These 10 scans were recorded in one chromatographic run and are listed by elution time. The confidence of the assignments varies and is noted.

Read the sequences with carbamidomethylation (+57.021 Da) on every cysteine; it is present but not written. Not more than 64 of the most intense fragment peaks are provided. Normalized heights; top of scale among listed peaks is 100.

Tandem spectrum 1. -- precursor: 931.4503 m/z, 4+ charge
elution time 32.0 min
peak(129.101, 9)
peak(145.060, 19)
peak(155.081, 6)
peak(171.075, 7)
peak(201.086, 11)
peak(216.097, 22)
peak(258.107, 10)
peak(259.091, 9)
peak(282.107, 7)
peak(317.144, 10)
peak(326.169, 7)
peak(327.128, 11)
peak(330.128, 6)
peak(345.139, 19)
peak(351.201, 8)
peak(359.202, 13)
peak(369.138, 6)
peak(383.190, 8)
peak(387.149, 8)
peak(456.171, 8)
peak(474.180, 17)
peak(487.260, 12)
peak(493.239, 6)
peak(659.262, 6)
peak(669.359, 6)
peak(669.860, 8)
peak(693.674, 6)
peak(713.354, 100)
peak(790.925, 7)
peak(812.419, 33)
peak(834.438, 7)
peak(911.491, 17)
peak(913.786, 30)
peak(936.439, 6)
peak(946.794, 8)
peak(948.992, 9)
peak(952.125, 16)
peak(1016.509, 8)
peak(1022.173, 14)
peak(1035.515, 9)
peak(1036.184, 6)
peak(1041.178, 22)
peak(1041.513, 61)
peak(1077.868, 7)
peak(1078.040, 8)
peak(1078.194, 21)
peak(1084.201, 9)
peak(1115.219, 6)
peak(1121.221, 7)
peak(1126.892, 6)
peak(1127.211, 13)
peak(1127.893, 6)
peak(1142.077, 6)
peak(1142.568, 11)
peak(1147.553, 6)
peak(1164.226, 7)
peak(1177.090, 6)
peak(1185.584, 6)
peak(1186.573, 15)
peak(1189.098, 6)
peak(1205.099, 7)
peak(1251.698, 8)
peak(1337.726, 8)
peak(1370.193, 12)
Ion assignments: 359.202 is y3; 487.260 is y4; 713.354 is y6; 812.419 is y7; 911.491 is y8; 1337.726 is y12; 669.359 is y12++; 790.925 is y14++; 834.438 is y15++; 948.992 is y17++; 1078.040 is y19++; 1142.077 is y21++; 1185.584 is y22++; 1370.193 is y26++; 913.786 is y26+++; 952.125 is y27+++; 1022.173 is y29+++; 1041.178 is y30+++; 1126.892 is y32+++; 145.060 is b2; 216.097 is b3; 345.139 is b4; 474.180 is b5; 659.262 is b7; 327.128 is b4-H2O; 456.171 is b5-H2O; 317.144 is a4; 155.081 is GP internal; 201.086 is AE internal; 258.107 is EQ internal; 259.091 is EE internal; 326.169 is PID internal; 330.128 is AEE internal; 369.138 is EEQ-H2O internal; 383.190 is GPID internal; 387.149 is EEQ internal; 669.860 is y12++ M+1; 1041.513 is y30+++ M+1; 1142.568 is y21++ M+1
First choice: SGAEEQGPIDGPSKSGAEEQTSKDSPNKVVPEQPSR (very high)
Modifications: none; Molecular formula: C153H248N46O62

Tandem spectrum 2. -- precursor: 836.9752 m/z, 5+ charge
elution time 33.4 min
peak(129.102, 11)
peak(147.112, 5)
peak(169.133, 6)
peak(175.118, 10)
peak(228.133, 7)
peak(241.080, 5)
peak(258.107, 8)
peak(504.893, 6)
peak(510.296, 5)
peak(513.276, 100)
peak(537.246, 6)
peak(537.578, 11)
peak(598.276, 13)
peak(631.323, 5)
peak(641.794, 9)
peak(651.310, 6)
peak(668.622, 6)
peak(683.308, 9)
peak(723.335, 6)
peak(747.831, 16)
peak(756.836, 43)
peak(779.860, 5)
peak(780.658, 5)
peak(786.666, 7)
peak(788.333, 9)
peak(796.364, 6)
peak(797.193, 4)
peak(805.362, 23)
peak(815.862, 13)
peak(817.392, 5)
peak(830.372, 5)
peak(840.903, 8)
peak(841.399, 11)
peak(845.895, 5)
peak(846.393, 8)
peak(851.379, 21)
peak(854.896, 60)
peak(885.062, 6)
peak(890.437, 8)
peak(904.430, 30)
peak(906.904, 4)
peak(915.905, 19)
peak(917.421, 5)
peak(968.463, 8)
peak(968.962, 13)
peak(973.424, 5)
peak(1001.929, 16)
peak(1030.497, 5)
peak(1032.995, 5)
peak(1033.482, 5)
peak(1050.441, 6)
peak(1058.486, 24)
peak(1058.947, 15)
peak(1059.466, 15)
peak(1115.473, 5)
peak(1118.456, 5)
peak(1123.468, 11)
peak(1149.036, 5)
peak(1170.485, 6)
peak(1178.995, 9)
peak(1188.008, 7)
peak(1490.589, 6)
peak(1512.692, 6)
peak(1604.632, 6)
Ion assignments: 175.118 is y1; 513.276 is y5; 788.333 is y7; 815.862 is y15++; 851.379 is y16++; 915.905 is y17++; 973.424 is y18++; 1001.929 is y19++; 1058.947 is y20++; 1123.468 is y21++; 1058.486 is b9; 598.276 is b10++; 641.794 is b11++; 756.836 is b13++; 504.893 is b13+++; 805.362 is b14++; 537.246 is b14+++; 854.896 is b15++; 904.430 is b16++; 968.463 is b17++; 906.904 is y17-H2O++; 1050.441 is y20-NH3++; 683.308 is b12-H2O++; 747.831 is b13-H2O++; 796.364 is b14-H2O++; 845.895 is b15-H2O++; 1030.497 is a9; 228.133 is VQ internal; 258.107 is QE internal; 537.578 is b14+++ M+1; 846.393 is b15-H2O++ M+1; 968.962 is b17++ M+1
First choice: FPDREENAVHSTEPVVQENGDEAGEGREAKDCDPGSPR (high)
Modifications: only the fixed ones; Molecular formula: C170H262N54O68S

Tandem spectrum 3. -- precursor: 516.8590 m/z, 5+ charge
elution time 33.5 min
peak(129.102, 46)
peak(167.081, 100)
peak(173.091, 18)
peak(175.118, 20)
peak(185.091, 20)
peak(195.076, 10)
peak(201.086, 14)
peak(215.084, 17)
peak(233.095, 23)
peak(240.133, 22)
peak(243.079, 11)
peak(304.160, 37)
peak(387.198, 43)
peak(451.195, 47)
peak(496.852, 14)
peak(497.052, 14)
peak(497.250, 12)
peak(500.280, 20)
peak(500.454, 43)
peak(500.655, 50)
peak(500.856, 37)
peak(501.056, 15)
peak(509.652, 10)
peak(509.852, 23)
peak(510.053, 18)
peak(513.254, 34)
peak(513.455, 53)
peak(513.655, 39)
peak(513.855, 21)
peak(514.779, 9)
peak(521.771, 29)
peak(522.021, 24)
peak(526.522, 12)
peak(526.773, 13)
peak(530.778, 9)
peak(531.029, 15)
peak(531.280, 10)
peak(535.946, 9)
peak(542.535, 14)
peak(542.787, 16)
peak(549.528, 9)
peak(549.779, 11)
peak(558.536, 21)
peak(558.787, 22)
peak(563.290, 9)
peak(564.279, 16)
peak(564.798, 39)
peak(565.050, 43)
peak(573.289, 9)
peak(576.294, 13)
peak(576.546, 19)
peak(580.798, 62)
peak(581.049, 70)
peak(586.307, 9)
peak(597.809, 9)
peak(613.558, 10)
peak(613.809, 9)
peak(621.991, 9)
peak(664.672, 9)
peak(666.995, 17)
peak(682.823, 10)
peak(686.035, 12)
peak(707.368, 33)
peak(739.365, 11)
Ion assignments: 175.118 is y1; 304.160 is y2; 451.195 is y3; 564.279 is y4; 682.823 is y10++; 739.365 is y11++; 535.946 is y12+++; 664.672 is y15+++; 707.368 is y16+++; 387.198 is y3-CH4SO; 500.280 is y4-CH4SO; 243.079 is b2-H2O; 233.095 is a2; 513.254 is parent-H2O^5; 513.455 is parent-NH3^5; 513.655 is parent-NH3^5 M+1; 513.855 is parent-NH3^5 M+2
First choice: EMAEKEKEKIEREKEELM(ox)ER (high)
Modifications: oxidation on M18; Molecular formula: C106H182N30O40S2

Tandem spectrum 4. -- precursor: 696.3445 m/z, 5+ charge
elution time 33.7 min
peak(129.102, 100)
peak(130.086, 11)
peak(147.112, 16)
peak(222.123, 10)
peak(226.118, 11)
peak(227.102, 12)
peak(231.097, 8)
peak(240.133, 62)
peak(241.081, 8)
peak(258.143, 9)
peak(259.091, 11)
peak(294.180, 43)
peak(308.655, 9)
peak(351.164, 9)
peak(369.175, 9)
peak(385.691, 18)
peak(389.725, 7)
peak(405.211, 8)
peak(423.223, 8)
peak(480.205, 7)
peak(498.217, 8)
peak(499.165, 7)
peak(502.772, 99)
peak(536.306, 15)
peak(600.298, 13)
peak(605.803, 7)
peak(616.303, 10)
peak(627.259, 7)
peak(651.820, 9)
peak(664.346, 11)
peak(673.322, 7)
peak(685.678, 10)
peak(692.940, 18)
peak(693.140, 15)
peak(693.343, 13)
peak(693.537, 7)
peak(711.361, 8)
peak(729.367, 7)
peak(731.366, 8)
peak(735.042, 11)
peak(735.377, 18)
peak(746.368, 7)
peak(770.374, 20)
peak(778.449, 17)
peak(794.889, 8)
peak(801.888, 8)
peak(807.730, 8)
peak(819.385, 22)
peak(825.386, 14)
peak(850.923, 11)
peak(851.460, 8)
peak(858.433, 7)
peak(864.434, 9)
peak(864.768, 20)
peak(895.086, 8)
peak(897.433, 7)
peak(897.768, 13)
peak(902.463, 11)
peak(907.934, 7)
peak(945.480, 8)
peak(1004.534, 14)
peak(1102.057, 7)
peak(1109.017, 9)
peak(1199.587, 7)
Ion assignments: 147.112 is y1; 294.180 is y2; 423.223 is y3; 536.306 is y4; 778.449 is y6; 389.725 is y6++; 1004.534 is y8; 502.772 is y8++; 746.368 is y12++; 1102.057 is y18++; 735.042 is y18+++; 864.434 is y21+++; 258.143 is b2; 825.386 is b20+++; 129.102 is y1-H2O; 130.086 is y1-NH3; 405.211 is y3-H2O; 240.133 is b2-H2O; 369.175 is b3-H2O; 498.217 is b4-H2O; 627.259 is b5-H2O; 692.940 is parent-NH3^5; 226.118 is PQ internal; 227.102 is PE internal; 231.097 is ET internal; 241.081 is EE-H2O internal; 259.091 is EE internal; 711.361 is PENKIE internal; 693.140 is parent-NH3^5 M+1; 693.343 is parent-NH3^5 M+2; 693.537 is parent-NH3^5 M+3; 735.377 is y18+++ M+1; 864.768 is y21+++ M+1
First choice: EKEEEELMEKPQKETKKDEDPENKIEFK (high)
Modifications: none; Molecular formula: C149H241N37O56S

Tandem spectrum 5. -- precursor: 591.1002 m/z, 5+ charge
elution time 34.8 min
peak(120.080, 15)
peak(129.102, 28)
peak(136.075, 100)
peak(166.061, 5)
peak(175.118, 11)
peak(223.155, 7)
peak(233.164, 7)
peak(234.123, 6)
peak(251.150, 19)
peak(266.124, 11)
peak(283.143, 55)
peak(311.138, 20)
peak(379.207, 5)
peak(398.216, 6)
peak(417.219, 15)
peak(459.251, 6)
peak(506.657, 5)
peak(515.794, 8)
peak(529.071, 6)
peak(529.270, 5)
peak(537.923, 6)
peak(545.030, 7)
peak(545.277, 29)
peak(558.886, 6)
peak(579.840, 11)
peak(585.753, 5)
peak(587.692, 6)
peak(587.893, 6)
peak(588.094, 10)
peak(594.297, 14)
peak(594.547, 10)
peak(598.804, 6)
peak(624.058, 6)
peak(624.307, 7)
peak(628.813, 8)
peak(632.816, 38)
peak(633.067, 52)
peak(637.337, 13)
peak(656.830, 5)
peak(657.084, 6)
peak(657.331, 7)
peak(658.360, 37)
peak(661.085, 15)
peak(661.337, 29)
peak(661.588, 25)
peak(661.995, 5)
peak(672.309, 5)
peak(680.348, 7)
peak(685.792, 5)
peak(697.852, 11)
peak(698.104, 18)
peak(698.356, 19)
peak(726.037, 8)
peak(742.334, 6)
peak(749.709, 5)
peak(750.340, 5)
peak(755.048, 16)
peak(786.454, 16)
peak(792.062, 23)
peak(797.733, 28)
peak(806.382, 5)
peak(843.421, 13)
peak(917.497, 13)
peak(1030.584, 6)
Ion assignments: 175.118 is y1; 417.219 is y3; 545.277 is y4; 658.360 is y5; 786.454 is y6; 917.497 is y7; 459.251 is y7++; 1030.584 is y8; 515.794 is y8++; 579.840 is y9++; 637.337 is y15+++; 680.348 is y16+++; 726.037 is y17+++; 755.048 is y18+++; 797.733 is y19+++; 843.421 is y20+++; 529.071 is y21^5; 311.138 is b2; 672.309 is b5-NH3; 283.143 is a2; 587.692 is parent-NH3^5; 223.155 is LH-CO internal; 251.150 is LH internal; 266.124 is HQ internal; 379.207 is LHQ internal; 398.216 is FLH internal; 120.080 is imm. F; 136.075 is imm. Y; 529.270 is y21^5 M+1; 587.893 is parent-NH3^5 M+1; 588.094 is parent-NH3^5 M+2
First choice: YFLHQSHEEREHAEKLMKLQNQR (very high)
Modifications: none; Molecular formula: C128H199N41O38S

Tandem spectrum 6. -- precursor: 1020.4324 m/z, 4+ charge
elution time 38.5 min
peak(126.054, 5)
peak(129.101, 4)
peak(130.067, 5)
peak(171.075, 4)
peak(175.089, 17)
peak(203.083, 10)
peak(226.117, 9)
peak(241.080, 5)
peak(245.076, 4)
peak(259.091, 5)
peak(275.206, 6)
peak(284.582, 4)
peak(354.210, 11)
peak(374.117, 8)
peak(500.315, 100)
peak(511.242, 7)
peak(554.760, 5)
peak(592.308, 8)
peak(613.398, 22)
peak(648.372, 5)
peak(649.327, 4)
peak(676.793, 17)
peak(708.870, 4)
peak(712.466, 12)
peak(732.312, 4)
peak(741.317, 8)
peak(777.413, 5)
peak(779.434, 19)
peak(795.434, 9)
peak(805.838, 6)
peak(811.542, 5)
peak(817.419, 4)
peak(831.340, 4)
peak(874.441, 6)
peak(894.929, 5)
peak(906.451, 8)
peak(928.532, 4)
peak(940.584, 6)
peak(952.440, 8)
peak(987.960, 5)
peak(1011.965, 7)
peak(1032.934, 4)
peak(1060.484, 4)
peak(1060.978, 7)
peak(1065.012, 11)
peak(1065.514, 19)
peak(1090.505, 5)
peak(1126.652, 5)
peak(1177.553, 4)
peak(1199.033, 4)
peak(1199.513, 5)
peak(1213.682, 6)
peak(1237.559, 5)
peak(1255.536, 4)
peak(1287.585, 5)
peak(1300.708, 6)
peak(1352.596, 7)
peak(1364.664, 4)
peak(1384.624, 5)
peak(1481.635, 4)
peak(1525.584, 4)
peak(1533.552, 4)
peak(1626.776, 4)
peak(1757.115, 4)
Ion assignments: 275.206 is y2; 500.315 is y4; 613.398 is y5; 712.466 is y6; 811.542 is y7; 940.584 is y8; 1126.652 is y10; 1213.682 is y11; 1300.708 is y12; 894.929 is y16++; 952.440 is y17++; 1060.484 is y19++; 203.083 is b2; 554.760 is b10++; 129.101 is y1-H2O; 1090.505 is b10-H2O; 175.089 is a2; 226.117 is PQ internal; 241.080 is EE-H2O internal; 245.076 is ED internal; 259.091 is EE internal; 354.210 is PQK internal; 374.117 is EED internal; 648.372 is PPPKEV internal; 1060.978 is y19++ M+1
First choice: MAPPPKEVEEDSEDEEM(ox)SEDEEDDSSGEEVVIPQKK (high)
Modifications: oxidation on M17; Molecular formula: C166H260N40O75S2

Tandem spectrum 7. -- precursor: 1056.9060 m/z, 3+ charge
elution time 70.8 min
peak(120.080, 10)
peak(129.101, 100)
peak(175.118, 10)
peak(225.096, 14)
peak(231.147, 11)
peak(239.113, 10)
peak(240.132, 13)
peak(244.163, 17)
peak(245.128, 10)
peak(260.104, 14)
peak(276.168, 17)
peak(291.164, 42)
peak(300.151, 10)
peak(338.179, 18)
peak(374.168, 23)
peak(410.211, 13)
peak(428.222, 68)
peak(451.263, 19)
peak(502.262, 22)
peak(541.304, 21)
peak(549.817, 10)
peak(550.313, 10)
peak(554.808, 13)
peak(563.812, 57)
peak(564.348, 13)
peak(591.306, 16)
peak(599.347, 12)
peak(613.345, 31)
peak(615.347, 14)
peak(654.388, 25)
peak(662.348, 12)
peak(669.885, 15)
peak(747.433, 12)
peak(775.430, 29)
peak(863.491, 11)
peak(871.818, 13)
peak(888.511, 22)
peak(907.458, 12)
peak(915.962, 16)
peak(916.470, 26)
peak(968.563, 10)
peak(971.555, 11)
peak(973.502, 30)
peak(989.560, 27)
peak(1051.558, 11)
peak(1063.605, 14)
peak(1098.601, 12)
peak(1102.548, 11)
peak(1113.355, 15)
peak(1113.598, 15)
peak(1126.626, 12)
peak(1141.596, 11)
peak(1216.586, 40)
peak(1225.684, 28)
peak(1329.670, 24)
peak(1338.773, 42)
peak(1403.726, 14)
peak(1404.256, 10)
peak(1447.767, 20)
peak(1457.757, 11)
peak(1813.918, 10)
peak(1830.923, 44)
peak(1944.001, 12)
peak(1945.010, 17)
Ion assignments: 291.164 is y3; 428.222 is y4; 541.304 is y5; 654.388 is y6; 973.502 is y9; 1102.548 is y10; 1216.586 is y11; 1329.670 is y12; 1457.757 is y13; 1830.923 is y16; 915.962 is y16++; 1944.001 is y17; 276.168 is b2; 591.306 is b5; 662.348 is b6; 775.430 is b7; 888.511 is b8; 989.560 is b9; 1126.626 is b10; 563.812 is b10++; 1225.684 is b11; 613.345 is b11++; 1338.773 is b12; 669.885 is b12++; 1098.601 is b19++; 129.101 is y1-H2O; 410.211 is y4-H2O; 907.458 is y16-NH3++; 971.555 is b9-H2O; 554.808 is b10-H2O++; 747.433 is a7; 225.096 is HS internal; 239.113 is TH internal; 245.128 is PF internal; 300.151 is LDA internal; 338.179 is THV internal; 374.168 is PFE internal; 451.263 is ITHV internal; 502.262 is PFEK internal; 615.347 is PFEKI internal; 120.080 is imm. F; 916.470 is y16++ M+1; 1945.010 is y17 M+1
First choice: KFSLDALITHVLPFEKINEGFDLLHSGK (very high)
Modifications: none; Molecular formula: C148H230N36O41

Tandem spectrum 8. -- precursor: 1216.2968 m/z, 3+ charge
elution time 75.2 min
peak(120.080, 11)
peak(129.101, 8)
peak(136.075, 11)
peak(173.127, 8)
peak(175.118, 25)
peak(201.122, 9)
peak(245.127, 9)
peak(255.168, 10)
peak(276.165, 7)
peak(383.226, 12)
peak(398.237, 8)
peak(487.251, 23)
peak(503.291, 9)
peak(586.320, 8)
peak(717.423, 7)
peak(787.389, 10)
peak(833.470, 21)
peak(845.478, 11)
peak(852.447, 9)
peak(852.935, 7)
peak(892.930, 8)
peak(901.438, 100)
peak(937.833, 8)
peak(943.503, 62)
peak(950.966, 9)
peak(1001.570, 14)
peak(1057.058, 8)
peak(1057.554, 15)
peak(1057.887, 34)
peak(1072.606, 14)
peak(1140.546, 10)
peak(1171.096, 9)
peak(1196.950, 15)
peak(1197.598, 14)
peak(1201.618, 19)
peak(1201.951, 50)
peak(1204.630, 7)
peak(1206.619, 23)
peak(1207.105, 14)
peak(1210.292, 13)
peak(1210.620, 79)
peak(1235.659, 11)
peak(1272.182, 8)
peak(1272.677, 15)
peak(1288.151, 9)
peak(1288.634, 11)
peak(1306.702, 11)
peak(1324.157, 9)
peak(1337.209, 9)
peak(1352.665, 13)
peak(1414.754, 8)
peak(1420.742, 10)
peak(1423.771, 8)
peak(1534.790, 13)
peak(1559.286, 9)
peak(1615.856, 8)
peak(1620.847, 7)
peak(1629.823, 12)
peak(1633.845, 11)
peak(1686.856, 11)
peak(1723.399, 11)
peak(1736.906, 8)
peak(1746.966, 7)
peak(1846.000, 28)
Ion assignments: 175.118 is y1; 276.165 is y2; 503.291 is y4; 717.423 is y6; 845.478 is y7; 1001.570 is y9; 1072.606 is y10; 1235.659 is y11; 1306.702 is y12; 1420.742 is y13; 1534.790 is y14; 1633.845 is y15; 1746.966 is y16; 1846.000 is y17; 1272.182 is y23++; 1414.754 is y25++; 201.122 is b2; 787.389 is b13++; 1686.856 is b14; 901.438 is b15++; 950.966 is b16++; 1057.058 is b18++; 1171.096 is b20++; 1206.619 is b21++; 1288.151 is b22++; 1736.906 is b31++; 1615.856 is y15-H2O; 892.930 is b15-NH3++; 1197.598 is b21-H2O++; 1620.847 is b29-NH3++; 173.127 is a2; 1210.292 is parent-H2O+++; 1210.620 is parent-NH3+++; 120.080 is imm. F; 136.075 is imm. Y; 1057.554 is b18++ M+1; 1272.677 is y23++ M+1
First choice: SLFEQVDREQQGRLDVLVNNAYAGVQTILNTR (very high)
Modifications: none; Molecular formula: C157H256N48O52

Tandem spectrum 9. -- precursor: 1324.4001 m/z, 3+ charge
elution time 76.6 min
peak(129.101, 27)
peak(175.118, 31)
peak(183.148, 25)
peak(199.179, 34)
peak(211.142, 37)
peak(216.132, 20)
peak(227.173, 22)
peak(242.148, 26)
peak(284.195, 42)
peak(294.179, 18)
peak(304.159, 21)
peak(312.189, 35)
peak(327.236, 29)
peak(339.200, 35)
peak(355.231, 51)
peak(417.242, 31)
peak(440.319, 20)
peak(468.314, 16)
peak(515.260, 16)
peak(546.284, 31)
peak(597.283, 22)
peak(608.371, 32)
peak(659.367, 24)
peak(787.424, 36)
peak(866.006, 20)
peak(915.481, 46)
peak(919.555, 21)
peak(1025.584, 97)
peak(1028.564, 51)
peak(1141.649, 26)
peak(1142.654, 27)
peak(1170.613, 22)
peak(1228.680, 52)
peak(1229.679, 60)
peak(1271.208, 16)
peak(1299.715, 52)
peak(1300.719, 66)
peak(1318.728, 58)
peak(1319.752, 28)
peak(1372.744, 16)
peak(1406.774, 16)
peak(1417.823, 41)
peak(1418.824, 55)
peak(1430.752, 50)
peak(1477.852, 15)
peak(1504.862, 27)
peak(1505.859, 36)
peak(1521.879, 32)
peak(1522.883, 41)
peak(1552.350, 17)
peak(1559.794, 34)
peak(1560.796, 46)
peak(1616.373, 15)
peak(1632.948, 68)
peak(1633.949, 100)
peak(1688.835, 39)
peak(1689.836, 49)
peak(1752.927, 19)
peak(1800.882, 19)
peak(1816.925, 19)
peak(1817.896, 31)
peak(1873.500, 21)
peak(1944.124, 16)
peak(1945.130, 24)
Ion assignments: 175.118 is y1; 304.159 is y2; 417.242 is y3; 546.284 is y4; 659.367 is y5; 787.424 is y6; 915.481 is y7; 1028.564 is y8; 1141.649 is y9; 1228.680 is y10; 1299.715 is y11; 1430.752 is y12; 1559.794 is y13; 1688.835 is y14; 227.173 is b2; 284.195 is b3; 355.231 is b4; 468.314 is b5; 1025.584 is b9; 1417.823 is b13; 1504.862 is b14; 1632.948 is b15; 1944.124 is b18; 199.179 is a2; 327.236 is a4; 440.319 is a5; 183.148 is PL-CO internal; 211.142 is PL internal; 216.132 is SK internal; 242.148 is LQ internal; 294.179 is PPV internal; 312.189 is PLT internal; 339.200 is PLQ internal; 515.260 is LCLQ internal; 597.283 is PLQEE internal; 608.371 is PPVVSK internal; 1142.654 is y9 M+1; 1229.679 is y10 M+1; 1300.719 is y11 M+1; 1418.824 is b13 M+1; 1505.859 is b14 M+1; 1560.796 is y13 M+1; 1633.949 is b15 M+1; 1689.836 is y14 M+1; 1945.130 is b18 M+1
First choice: LLGALCLQRPPVVSKPLTPLQEEMASLLQQIEIER as its M+1 isotope (moderate) / LLGALCLQRPPVVSKPLTPLQ(deam)EEMASLLQQIEIER (very low)

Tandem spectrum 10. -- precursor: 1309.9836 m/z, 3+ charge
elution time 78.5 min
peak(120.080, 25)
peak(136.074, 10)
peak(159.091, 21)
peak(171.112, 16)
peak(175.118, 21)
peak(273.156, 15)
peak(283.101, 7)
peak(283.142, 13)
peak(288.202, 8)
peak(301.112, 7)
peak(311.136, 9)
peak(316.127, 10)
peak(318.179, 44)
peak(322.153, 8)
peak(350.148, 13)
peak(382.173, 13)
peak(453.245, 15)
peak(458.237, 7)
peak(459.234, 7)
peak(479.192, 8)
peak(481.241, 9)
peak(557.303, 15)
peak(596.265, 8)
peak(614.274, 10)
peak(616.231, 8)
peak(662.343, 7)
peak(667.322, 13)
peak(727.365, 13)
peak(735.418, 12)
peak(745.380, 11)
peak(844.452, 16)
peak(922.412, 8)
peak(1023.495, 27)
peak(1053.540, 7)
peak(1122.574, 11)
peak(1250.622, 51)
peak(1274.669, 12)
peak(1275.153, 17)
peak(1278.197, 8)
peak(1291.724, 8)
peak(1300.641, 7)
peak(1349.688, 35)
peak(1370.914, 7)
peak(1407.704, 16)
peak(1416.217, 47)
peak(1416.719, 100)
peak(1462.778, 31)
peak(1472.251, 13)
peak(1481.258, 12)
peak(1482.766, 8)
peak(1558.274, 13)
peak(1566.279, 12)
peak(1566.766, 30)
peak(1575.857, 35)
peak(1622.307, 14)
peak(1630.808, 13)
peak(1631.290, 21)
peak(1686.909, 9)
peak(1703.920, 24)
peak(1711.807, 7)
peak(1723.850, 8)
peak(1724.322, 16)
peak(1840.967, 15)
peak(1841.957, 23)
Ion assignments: 175.118 is y1; 288.202 is y2; 735.418 is y6; 1023.495 is y8; 1122.574 is y9; 1250.622 is y10; 1349.688 is y11; 1462.778 is y12; 1575.857 is y13; 1703.920 is y14; 1840.967 is y15; 1274.669 is y21++; 1416.217 is y24++; 1566.279 is y27++; 1630.808 is y28++; 1723.850 is y29++; 171.112 is b2; 318.179 is b3; 481.241 is b4; 667.322 is b5; 1686.909 is y14-NH3; 1407.704 is y24-NH3++; 1472.251 is y25-NH3++; 1622.307 is y28-NH3++; 453.245 is a4; 283.101 is EGN-H2O internal; 283.142 is FY-CO internal; 301.112 is EGN internal; 311.136 is FY internal; 316.127 is WE internal; 322.153 is YW-CO internal; 350.148 is YW internal; 382.173 is AFY internal; 479.192 is YWE internal; 614.274 is PGETTQ internal; 120.080 is imm. F; 136.074 is imm. Y; 159.091 is imm. W; 1416.719 is y24++ M+1; 1841.957 is y15 M+1
First choice: VAFYWEGNEPGETTQITYHQLLVQVCQFSNVLR as its M+1 isotope (very low) / VAFYWEGN(deam)EPGETTQITYHQLLVQVCQFSNVLR (very low) / VAFYWEGNEPGETTQITYHQ(deam)LLVQVCQFSNVLR (very low) / VAFYWEGNEPGETTQ(deam)ITYHQLLVQVCQFSNVLR (very low)

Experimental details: Sample source (organism): Homo sapiens. The sample: clinical group: histologically normal; time: fetal; material: liver; extract: basic reversed-phase peptide fractionation; method: basic reversed-phase fractionation, LTQ Orbitrap Elite; fraction: 03. Enzyme: trypsin. Fragmentation: HCD.